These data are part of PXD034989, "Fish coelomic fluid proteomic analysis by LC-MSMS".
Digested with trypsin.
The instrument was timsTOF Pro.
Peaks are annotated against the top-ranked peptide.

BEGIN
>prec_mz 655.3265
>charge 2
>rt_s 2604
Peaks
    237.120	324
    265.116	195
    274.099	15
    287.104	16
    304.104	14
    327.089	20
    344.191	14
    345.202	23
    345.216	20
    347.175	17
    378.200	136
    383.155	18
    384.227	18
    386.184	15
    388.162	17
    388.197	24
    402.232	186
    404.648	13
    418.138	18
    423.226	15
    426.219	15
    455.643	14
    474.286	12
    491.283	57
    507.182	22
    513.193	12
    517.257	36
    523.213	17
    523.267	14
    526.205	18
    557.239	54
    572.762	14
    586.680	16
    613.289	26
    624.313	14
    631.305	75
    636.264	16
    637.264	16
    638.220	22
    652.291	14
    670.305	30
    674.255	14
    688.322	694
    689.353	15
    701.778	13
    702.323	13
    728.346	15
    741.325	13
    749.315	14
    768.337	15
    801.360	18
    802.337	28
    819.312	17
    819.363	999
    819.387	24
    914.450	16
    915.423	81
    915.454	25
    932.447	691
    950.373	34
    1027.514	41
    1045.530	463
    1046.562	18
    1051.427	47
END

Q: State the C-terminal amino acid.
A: K = lysine.

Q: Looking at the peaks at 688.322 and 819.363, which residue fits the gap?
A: A residue mass of 131.040, that of methionine (M), matches the observed gap of 131.041.

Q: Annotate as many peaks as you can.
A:
- 819.363: y8
- 688.322: y7
- 932.447: y9
- 1045.530: y10
- 237.120: a2
- 265.116: b2
- 402.232: y4
- 378.200: b3
- 915.423: y9-NH3
- 631.305: y6
- 491.283: b4
- 1027.514: y10-H2O
- 517.257: y5
- 670.305: y7-H2O
- 802.337: y8-NH3
- 613.289: y6-H2O
- 345.216: y3
- 418.138: internal MGND
- 384.227: y4-H2O
- 801.360: y8-H2O
- 523.267: y10^2

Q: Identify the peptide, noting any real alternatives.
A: TYLIMGNDGPTK
Posterior probability: 99%
Other possibilities: none close

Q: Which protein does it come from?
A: Complement C4-B isoform X1 (c4b, A0A6P6R371, Carassius auratus), residues 1654 to 1665 (shared; other genes: 7).

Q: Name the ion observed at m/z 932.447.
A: The peak at m/z 932.447 belongs to y9, i.e. the last 9 residues (IMGNDGPTK), charge 1+.

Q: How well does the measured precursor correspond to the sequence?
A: Calculation gives m/z 655.3265, hence an error of 0.0 ppm.